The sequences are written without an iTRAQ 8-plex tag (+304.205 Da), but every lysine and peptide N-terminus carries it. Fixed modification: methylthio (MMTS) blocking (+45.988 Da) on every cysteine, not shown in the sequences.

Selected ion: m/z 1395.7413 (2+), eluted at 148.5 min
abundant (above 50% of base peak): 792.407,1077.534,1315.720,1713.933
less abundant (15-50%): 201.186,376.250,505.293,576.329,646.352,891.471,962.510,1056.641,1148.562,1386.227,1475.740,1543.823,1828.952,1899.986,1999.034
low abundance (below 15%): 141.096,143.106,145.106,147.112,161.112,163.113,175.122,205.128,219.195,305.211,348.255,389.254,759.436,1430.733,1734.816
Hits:
- AEATDVAN[Deamidated]AVLDGSDAILLGAETLR [99%]
Elemental formula: C112[13C]7H200N31[15N]O44
Calculated monoisotopic mass: 2789.4601 Da
Error: +2.8 ppm
Explained intensity: 88%
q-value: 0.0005
Observed mass: 2789.468 Da
Explained peaks: 175.122 (y1 +R), 389.254 (y3 +TL), 646.352 (y6 +GAE), 759.436 (y7 +L), 1056.641 (y10 +AIL), 1315.720 (y13 +GSD), 1430.733 (y14 +D), 1543.823 (y15 +L), 1713.933 (y17 +AV), 1828.952 (y18 +N[Deamidated]), 1899.986 (y19 +A), 1999.034 (y20 +V), 376.250 (b1 +A), 505.293 (b2 +E), 576.329 (b3 +A), 792.407 (b5 +TD), 891.471 (b6 +V), 962.510 (b7 +A), 1077.534 (b8 +N[Deamidated]), 1148.562 (b9 +A), 1475.740 (b12 +VLD), 1734.816 (b15 +GSD), 348.255 (a1), 305.211 (tag ion)

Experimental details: Species listed for the study: Lupinus albus and Lupinus mutabilis. The sample: material: embryonic axes; time: 96 h in vitro culture; medium: Heller medium. Protease: trypsin. Instrument used: Q Exactive.